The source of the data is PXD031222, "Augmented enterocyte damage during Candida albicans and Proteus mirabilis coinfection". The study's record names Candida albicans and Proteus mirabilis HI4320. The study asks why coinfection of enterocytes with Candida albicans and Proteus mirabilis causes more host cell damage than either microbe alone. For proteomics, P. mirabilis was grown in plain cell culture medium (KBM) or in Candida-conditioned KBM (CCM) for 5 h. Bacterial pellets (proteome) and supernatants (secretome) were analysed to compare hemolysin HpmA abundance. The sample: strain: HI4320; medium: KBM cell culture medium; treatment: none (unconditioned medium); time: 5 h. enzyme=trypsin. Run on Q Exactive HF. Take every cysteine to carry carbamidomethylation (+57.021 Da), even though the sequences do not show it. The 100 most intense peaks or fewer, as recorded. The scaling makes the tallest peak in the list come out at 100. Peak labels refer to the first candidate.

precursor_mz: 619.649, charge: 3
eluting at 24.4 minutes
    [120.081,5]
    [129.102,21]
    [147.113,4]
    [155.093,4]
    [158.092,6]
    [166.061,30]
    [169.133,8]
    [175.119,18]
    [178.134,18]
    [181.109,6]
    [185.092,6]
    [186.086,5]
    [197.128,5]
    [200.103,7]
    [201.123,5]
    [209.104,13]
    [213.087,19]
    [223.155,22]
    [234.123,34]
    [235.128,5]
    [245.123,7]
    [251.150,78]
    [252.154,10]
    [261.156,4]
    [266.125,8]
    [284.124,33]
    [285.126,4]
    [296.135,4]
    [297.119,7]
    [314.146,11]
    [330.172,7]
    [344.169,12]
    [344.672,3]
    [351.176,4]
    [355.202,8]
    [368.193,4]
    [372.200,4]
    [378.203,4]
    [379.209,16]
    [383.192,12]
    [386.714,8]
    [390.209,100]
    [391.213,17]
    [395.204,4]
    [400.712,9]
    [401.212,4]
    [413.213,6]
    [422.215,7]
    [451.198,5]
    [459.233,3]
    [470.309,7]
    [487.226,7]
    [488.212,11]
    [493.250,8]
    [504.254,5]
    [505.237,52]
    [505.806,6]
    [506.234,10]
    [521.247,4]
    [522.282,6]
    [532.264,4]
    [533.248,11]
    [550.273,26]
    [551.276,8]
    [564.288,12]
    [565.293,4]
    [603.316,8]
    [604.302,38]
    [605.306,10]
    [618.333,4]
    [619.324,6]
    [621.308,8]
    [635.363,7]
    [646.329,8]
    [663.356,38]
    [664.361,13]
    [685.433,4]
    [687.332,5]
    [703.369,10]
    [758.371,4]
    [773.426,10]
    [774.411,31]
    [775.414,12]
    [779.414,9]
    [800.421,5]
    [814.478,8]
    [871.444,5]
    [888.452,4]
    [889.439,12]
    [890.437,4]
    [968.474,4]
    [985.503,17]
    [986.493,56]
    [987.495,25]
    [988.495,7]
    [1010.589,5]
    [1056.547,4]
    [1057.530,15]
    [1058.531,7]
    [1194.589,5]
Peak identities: 175.12 = y1+ +R; 390.21 = y4+ +GAS; 505.24 = y5+ +N[+0.9840]; 604.30 = y6+ +V; 703.37 = y7+ +V; 774.41 = y8+ +A; 889.44 = y9+ +D; 986.49 = y10+ +P; 1057.53 = y11+ +A; 1194.59 = y12+ +H; 251.15 = b2+ +LH; 379.21 = b3+ +Q; 564.29 = b5+ +AN; 663.36 = b6+ +V; 800.42 = b7+ +H; 400.71 = b7++; 871.44 = b8+ +A; 158.09 = y1-NH3+; 245.12 = y2-NH3+; 372.20 = y4-H2O+; 487.23 = y5-H2O+; 488.21 = y5-NH3+; 968.47 = y10-H2O+; 646.33 = b6-NH3+; 223.16 = a2+; 635.36 = a6+; 181.11 = HA-CO internal; 185.09 = PD-CO internal; 186.09 = AN internal; 200.10 = QA internal; 209.10 = HA internal; 213.09 = PD internal; 266.13 = HQ internal; 284.12 = APD internal; 314.15 = QAN internal; 351.18 = NVH internal; 383.19 = PDAV internal; 413.21 = QANV internal; 422.22 = ANVH internal; 252.15 = b2+ 13C; 285.13 = APD internal 13C; 391.21 = y4+ 13C; 401.21 = b7++ 13C; 565.29 = b5+ 13C; 605.31 = y6+ 13C; 664.36 = b6+ 13C; 775.41 = y8+ 13C; 890.44 = y9+ 13C; 987.50 = y10+ 13C; 988.50 = y10+ 13C2; 1058.53 = y11+ 13C
Top candidate: LHQANVHAPDAVVN[+0.9840]GASR
Assignment confidence: 99%
Modified residues: deamidation on N14 | Formula: C78H125N27O26 | Calculated mass: 1855.9289 Da | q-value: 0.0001 | From protein: Tol-Pal system protein TolQ (tolQ, B4ESS1) | Organism: Proteus mirabilis | Observed mass: 1855.925 Da | Order not shown by the fragments: L1-H2, A4-N5, G15-S17